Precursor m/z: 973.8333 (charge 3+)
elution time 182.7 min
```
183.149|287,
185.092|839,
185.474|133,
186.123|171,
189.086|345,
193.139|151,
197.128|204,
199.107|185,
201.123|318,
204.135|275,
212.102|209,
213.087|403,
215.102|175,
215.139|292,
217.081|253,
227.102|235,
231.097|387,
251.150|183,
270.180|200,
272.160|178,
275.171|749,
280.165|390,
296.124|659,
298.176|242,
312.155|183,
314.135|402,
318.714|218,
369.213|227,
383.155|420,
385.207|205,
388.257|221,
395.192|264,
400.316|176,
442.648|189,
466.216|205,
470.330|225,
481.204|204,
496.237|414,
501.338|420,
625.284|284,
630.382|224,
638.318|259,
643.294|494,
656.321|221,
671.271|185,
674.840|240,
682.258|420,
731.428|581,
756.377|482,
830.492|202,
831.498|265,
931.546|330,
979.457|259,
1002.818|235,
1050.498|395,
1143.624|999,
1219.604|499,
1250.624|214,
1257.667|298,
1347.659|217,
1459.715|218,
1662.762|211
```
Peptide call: DTPSIAAILHDDWQVNPDTVTEIIAGK, probability 99%
Calculated mass: 2918.4662 Da
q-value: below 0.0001
From protein: HD/PDEase domain-containing protein (CT1906, Q8KB83)
Species: Chlorobaculum tepidum
Precursor neutral mass: 2918.478 Da
Residues whose order the peaks leave open: D1-T2, S4-A7, I8-V15, P17-D18, G26-K27
Ion assignments:
  204.135 y2
  275.171 y3
  388.257 y4
  501.338 y5
  630.382 y6
  731.428 y7
  830.492 y8
  931.546 y9
  1143.624 y11
  1257.667 y12
  217.081 b2
  314.135 b3
  656.321 b7
  186.123 y2-H2O
  296.124 b3-H2O
  383.155 b4-H2O
  496.237 b5-H2O
  638.318 b7-H2O
  189.086 a2
  272.160 int(SIA)
  280.165 int(PSI-H2O)
  298.176 int(PSI)
  369.213 int(PSIA)
  481.204 int(LHDD)
  643.294 int(PDTVTE)

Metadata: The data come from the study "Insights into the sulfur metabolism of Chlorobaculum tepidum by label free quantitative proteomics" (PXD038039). Origin (species): Chlorobaculum tepidum TLS. Sample details: material: whole cell lysate; time: 20 hours post incubation. Protease used: trypsin. Fragmented by HCD.